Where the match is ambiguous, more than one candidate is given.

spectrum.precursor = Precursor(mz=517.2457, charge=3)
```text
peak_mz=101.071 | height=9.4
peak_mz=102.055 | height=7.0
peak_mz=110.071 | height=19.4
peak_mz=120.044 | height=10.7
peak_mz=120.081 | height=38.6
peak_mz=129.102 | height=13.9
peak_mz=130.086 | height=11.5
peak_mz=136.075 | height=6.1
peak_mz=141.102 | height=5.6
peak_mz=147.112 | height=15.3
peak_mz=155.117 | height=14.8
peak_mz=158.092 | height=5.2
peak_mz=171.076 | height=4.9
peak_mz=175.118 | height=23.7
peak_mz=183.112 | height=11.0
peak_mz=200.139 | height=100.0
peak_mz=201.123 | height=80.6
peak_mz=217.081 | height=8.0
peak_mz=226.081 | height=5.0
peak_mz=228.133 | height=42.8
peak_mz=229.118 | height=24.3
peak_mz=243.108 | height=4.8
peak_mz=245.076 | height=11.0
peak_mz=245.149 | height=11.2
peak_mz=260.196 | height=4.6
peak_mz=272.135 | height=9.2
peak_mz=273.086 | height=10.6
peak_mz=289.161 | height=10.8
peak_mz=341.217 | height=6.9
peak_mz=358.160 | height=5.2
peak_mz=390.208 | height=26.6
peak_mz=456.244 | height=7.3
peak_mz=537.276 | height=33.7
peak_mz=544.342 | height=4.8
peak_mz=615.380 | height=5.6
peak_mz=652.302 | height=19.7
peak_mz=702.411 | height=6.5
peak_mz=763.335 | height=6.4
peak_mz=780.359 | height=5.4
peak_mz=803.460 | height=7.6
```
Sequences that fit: {"[Carbamidomethyl]-GLIDEANQDFTNR": "70%"}
Measured neutral mass: 1548.715 Da
Peaks accounted for: imm(Q) (101.071); imm(E) (102.055); imm(F) (120.081); y_1-NH3 (158.092); y_1 (175.118); a_2 (200.139); int. ID-CO (201.123); int. DE-CO (217.081); b_2 (228.133); int. ID (229.118); int. NQ (243.108); int. DE (245.076); y_2-NH3 (272.135); y_2 (289.161); b_3 (341.217); int. IDE (358.160); y_3 (390.208); b_4 (456.244); y_4 (537.276); y_5 (652.302); y_6-NH3 (763.335); y_6 (780.359)

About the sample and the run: Organism(s): Rattus norvegicus. The sample: method: nanoLC-MS/MS, data-dependent acquisition, label-free. Proteins were cut into peptides with trypsin.